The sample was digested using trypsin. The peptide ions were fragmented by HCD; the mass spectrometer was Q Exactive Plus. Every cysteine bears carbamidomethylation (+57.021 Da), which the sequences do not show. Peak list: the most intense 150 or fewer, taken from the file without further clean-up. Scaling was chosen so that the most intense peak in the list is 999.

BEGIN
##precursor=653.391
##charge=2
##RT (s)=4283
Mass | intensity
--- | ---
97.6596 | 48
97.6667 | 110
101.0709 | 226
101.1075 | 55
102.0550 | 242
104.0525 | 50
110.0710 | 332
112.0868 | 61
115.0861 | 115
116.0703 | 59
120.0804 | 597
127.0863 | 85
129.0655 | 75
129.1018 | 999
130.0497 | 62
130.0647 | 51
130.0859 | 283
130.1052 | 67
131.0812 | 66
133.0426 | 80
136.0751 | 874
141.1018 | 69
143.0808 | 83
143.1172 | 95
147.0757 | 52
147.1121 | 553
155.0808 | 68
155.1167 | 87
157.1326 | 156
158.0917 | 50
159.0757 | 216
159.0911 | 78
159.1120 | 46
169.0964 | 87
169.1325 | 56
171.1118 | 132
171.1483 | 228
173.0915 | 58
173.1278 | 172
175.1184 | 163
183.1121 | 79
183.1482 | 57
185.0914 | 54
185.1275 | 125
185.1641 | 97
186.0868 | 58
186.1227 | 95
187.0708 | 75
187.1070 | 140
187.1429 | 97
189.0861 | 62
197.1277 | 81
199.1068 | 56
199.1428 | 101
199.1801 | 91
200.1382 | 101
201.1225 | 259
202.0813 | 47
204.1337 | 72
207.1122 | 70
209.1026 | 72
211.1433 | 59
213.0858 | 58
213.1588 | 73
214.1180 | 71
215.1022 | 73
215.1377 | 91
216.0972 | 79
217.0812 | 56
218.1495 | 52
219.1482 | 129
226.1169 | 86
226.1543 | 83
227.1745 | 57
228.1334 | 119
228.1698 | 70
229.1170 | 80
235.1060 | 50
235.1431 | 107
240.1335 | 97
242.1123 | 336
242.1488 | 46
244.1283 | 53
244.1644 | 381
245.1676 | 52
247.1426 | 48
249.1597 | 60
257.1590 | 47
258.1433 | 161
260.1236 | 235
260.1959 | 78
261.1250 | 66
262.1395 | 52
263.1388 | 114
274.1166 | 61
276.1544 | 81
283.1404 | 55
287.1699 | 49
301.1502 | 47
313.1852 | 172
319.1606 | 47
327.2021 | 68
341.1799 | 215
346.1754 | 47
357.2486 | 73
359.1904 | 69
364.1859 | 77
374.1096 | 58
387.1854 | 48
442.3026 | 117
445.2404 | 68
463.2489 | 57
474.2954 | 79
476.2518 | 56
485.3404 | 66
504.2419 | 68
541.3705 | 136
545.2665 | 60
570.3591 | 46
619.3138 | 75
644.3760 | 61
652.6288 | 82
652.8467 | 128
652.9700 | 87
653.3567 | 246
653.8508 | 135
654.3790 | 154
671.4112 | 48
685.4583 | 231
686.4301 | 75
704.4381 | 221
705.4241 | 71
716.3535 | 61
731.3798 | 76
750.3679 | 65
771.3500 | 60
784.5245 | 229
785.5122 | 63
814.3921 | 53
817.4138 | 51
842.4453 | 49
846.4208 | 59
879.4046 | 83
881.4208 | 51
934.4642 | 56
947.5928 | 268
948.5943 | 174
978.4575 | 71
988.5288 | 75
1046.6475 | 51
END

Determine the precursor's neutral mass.
Take the m/z, subtract 1.00728, multiply what remains by 2, and you get 1304.767 Da.

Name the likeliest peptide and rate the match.
TGTVYVTVKLPK - near certain, 99%

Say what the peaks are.
imm(K) at 101.1075, y1-H2O at 129.1018, y1-NH3 at 130.0859, a2 at 131.0812, imm(Y) at 136.0751, y1 at 147.1121, b2 at 159.0757, y2-H2O at 226.1543, int(GTV-H2O) at 240.1335, b3-H2O at 242.1123, y2 at 244.1644, y2 M+1 at 245.1676, int(GTV) at 258.1433, b3 at 260.1236, b3 M+1 at 261.1250, b4-H2O at 341.1799, int(TVY-H2O) at 346.1754, y3 at 357.2486, b4 at 359.1904, int(TVY) at 364.1859, int(TVKL) at 442.3026, y8++ at 474.2954, y4 at 485.3404, b5-H2O at 504.2419, y6 at 685.4583, y7 at 784.5245, y8 at 947.5928, y8 M+1 at 948.5943, y9 at 1046.6475

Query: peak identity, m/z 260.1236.
m/z 260.1236 is assigned as b3, that is, the first 3 residues (TGT), charge 1+.

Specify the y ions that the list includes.
y1, y2, y3, y4, y6, y7, y8 and y9.

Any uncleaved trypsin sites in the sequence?
1, located after K9.

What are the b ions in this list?
b2, b3 and b4.